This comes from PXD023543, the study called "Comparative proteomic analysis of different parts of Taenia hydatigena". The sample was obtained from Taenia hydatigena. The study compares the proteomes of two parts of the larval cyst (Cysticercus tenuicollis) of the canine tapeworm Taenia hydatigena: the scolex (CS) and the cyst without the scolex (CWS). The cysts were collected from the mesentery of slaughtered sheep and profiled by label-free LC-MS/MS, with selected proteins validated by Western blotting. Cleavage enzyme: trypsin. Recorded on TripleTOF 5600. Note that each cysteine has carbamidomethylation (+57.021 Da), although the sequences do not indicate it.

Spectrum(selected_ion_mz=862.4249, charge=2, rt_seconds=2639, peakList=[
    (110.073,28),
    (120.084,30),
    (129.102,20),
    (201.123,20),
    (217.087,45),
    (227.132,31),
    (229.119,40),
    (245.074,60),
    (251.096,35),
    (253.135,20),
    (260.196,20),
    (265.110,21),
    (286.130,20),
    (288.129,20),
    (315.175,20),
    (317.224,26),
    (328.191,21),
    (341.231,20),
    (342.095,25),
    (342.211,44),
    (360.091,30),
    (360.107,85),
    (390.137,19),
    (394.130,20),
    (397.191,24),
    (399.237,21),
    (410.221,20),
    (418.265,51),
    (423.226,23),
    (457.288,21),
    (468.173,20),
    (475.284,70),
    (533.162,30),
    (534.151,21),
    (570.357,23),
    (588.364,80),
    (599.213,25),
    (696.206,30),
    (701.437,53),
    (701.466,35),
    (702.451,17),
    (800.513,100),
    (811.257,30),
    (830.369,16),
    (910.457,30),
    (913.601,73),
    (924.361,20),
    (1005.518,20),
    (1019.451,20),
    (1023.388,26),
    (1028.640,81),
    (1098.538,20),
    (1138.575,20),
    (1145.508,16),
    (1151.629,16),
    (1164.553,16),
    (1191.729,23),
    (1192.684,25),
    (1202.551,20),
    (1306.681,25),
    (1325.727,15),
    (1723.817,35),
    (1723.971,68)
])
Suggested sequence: [+42.0106]-MDEDYDIVILGTGLK, 0.99
Modifications: acetylation on the N-terminus | Formula: C76H122N16O27S | Error: -1.9 ppm | Explained intensity: 36% | Bond coverage: 10 of 14 | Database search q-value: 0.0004 | Source protein: Rab GDP dissociation inhibitor (TASK_LOCUS7622, A0A0R3WAN0) | Position in protein: 1-15 | Observed mass: 1722.835 Da
Matched peaks: y2 at 260.20, y3 at 317.22, y4 at 418.27, y5 at 475.28, y6 at 588.36, y7 at 701.47, y8 at 800.51, y9 at 913.60, y10 at 1028.64, b4 at 533.16, b5 at 696.21, b6 at 811.26, b8 at 1023.39, y1-H2O at 129.10, y6-H2O at 570.36, a3 at 390.14